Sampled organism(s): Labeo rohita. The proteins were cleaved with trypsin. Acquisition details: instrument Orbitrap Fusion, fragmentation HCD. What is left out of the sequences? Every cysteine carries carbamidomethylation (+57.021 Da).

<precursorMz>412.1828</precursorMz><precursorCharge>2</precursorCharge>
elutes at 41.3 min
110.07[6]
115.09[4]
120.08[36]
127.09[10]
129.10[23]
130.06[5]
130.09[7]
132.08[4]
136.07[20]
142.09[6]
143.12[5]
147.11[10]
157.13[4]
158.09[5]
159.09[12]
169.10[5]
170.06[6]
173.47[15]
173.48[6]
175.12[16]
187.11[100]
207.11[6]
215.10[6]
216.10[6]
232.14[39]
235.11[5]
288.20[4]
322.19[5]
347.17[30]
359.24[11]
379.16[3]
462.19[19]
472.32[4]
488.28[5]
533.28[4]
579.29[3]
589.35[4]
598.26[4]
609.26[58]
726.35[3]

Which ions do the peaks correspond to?
y1+ = 175.12; y2+ = 232.14; y3+ = 347.17; y4+ = 462.19; y5+ = 609.26; b2+ = 215.10; y1-NH3+ = 158.09; a2+ = 187.11; F immonium = 120.08

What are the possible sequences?
DVFDDGR (secure)

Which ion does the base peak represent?
Assignment for m/z 187.11: a2+, i.e. the first 2 residues (DV), charge 1+, minus CO.

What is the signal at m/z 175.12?
m/z 175.12 is y1+: the last residue (R), charge 1+.

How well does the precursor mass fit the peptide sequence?
A theoretical m/z of 412.1827 puts the error at +0.3 ppm.